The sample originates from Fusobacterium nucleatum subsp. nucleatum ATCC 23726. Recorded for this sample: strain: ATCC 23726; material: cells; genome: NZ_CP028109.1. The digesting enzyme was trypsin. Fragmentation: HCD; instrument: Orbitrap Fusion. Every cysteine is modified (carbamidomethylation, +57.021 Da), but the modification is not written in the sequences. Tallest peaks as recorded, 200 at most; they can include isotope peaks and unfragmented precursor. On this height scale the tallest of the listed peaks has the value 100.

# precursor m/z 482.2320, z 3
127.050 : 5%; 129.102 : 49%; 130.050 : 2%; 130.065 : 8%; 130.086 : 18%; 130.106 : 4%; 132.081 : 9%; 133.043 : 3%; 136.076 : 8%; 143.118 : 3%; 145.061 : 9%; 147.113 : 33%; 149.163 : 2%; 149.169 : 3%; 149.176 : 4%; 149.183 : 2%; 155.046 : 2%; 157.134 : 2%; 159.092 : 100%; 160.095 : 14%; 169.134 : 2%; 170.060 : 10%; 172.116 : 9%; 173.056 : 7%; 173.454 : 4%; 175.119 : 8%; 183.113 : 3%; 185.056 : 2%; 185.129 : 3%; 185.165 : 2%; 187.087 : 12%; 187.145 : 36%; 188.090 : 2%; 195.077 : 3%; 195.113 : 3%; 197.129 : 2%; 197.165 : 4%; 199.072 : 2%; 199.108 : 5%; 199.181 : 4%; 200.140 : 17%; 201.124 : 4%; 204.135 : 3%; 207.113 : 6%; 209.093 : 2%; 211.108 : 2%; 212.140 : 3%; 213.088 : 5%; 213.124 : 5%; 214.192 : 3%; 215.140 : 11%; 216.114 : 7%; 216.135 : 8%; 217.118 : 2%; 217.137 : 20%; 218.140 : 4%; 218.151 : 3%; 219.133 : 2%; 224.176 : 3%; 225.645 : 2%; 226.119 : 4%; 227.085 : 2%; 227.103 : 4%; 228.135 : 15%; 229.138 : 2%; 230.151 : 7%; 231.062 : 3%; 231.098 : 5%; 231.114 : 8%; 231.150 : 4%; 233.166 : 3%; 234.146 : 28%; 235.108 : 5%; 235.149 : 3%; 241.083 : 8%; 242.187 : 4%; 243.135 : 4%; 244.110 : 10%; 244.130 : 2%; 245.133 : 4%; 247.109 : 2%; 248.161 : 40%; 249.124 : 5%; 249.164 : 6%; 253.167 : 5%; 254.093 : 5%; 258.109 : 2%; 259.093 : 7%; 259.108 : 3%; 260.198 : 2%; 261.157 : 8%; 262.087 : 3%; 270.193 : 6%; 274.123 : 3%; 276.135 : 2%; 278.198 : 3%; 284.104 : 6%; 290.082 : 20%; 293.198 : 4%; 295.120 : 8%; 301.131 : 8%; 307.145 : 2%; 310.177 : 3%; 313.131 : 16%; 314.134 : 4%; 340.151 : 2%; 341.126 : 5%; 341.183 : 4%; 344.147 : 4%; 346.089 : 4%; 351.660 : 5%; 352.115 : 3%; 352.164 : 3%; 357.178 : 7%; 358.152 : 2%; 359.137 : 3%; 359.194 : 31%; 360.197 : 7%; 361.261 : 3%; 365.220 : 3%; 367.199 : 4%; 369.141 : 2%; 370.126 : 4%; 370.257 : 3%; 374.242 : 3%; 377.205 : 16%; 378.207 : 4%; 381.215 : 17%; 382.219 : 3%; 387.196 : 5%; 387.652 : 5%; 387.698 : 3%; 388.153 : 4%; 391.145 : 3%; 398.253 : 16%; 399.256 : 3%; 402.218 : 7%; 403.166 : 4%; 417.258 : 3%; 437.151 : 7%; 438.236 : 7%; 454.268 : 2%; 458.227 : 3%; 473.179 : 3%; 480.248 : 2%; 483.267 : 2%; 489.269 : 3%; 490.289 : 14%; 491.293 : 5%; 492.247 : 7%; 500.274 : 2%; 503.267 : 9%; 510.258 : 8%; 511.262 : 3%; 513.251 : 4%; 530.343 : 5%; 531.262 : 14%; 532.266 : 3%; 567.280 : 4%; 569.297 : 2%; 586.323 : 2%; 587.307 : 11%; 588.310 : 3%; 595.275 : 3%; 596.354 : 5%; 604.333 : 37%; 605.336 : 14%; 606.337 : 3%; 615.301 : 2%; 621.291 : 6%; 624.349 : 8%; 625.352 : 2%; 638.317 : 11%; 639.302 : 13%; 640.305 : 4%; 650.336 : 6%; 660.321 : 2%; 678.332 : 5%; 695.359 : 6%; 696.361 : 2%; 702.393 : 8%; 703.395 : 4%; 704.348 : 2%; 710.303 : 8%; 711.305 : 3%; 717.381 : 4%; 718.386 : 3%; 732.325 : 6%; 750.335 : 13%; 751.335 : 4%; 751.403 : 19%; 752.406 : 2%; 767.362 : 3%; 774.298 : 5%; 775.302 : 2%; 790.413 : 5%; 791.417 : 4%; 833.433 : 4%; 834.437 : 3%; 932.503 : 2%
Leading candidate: KICEFQEEFSK
Posterior probability: 99%
Modifications: only the fixed ones
Elemental formula: C64H97N15O21S
Theoretical neutral mass: 1443.6704 Da
Bond coverage: 9 of 10
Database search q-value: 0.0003
Source protein: Polyribonucleotide nucleotidyltransferase (pnp, Q8RIA1)
Species: Fusobacterium nucleatum
Peak annotations:
ion	m/z
y(1)-H2O	129.102
y(1)-NH3	130.086
immonium C(cam)	133.043
y(1)	147.113
a(2)	214.192
y(2)-H2O	216.135
b(2)-H2O	224.176
y(2)	234.146
y(2) 13C	235.149
b(2)	242.187
y(3)	381.215
y(3) 13C	382.219
b(3)	402.218
y(4)-H2O	492.247
a(4)	503.267
y(4)	510.258
y(4) 13C	511.262
b(4)-H2O	513.251
b(4)	531.262
b(4) 13C	532.266
y(5)-H2O	621.291
y(5)	639.302
y(5) 13C	640.305
a(5)	650.336
b(5)-H2O	660.321
b(5)	678.332
y(6)-NH3	750.335
y(6)-NH3 13C	751.335
y(6)	767.362